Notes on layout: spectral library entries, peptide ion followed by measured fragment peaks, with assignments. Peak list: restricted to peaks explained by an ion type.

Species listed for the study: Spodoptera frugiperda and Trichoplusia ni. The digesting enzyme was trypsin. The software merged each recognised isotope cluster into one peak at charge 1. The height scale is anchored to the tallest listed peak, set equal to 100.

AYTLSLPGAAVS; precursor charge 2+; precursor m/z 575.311
501.267|100.0 <y6>
297.156|75.9 <internal PGAA>
396.225|61.4 <internal PGAAV>
207.113|54.8 <a2>
856.456|50.7 <b9-H2O>
927.492|45.0 <b10-H2O>
235.108|35.1 <b2>
336.156|32.4 <b3>
205.119|31.3 <y2>
318.144|30.4 <b3-H2O>
631.348|30.0 <b6-H2O>
136.076|28.6 <Y immonium>
226.119|27.8 <internal PGA>
518.264|26.8 <b5-H2O>
614.349|21.4 <y7>
215.140|17.4 <internal TL>
785.423|13.4 <b8-H2O>
649.361|13.3 <b6>
143.117|11.8 <internal AV-CO>
945.501|11.3 <b10>
483.256|11.1 <y6-H2O>
803.433|10.2 <b8>
171.113|10.1 <internal AV>
874.465|9.7 <b9>
Certainty: 0.99

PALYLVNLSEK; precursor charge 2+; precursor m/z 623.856
965.531|100.0 <y8>
169.097|88.7 <b2>
1078.616|81.7 <y9>
802.469|62.8 <y7>
1149.653|55.5 <y10>
689.384|48.1 <y6>
282.182|46.6 <b3>
141.103|40.6 <a2>
590.315|32.6 <y5>
445.246|17.8 <b4>
363.188|17.7 <y3>
1246.704|17.4 <p>
417.250|13.9 <a4>
558.333|12.2 <b5>
476.273|12.1 <y4>
277.155|9.4 <internal LY>
249.160|7.3 <internal LY-CO>
327.203|6.7 <internal LVN>
530.336|5.6 <a5>
147.113|4.9 <y1>
390.240|4.7 <internal LYL>
573.289|4.7 <y5-NH3>
276.156|4.4 <y2>
136.076|4.0 <Y immonium>
348.193|3.8 <internal ALY>
258.145|3.7 <y2-H2O>
948.512|3.6 <y8-NH3>
657.398|3.2 <b6>
490.265|3.0 <internal YLVN>
771.442|2.9 <b7>
461.273|2.8 <internal ALYL>
228.135|2.8 <internal NL>
129.103|2.7 <y1-H2O>
785.449|2.4 <y7-NH3>
Certainty: 0.99